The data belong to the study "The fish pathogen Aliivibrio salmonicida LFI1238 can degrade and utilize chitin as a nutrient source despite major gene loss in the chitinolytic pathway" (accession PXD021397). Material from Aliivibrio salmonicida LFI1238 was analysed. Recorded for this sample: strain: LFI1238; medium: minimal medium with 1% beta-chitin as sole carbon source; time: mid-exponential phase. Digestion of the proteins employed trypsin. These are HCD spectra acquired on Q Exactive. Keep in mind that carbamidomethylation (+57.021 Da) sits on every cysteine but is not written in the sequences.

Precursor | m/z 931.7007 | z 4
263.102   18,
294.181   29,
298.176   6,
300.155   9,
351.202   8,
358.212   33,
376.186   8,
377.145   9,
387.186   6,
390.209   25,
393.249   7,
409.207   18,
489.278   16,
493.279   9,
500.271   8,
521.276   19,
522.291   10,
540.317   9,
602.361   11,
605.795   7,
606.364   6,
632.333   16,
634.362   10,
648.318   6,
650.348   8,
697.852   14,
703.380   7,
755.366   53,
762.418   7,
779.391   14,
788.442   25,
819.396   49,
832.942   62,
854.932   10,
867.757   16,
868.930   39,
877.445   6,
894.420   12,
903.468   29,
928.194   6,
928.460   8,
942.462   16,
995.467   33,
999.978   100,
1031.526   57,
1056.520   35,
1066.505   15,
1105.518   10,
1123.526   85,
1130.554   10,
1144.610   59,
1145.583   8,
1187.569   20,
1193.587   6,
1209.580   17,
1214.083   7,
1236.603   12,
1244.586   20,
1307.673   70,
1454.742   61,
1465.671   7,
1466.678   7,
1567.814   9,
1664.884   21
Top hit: VDRPGARPEWVMDQVFDLFDNLGATDEQLDFK
Confidence: secure, 99%
Modifications: none
Formula: C166H247N43O53S
Theoretical neutral mass: 3722.7675 Da
Cleavages seen: 20 of 31
Organism: Aliivibrio salmonicida
Peak annotations:
263.102: internal FD
294.181: y2
376.186: internal FDL
377.145: internal FDN
409.207: y3
522.291: y4
632.333: b11(2+)
650.348: y5
697.852: b12(2+)
755.366: b13(2+)
779.391: y6
819.396: b14(2+)
867.757: b22(3+)
868.930: b15(2+)
894.420: y7
942.462: b16(2+)
995.467: y8
999.978: b17(2+)
1056.520: b18(2+)
1066.505: y9
1105.518: y10-H2O
1123.526: y10
1187.569: b20(2+)
1236.603: y11
1244.586: b21(2+)
1465.671: y13
1466.678: y13 M+1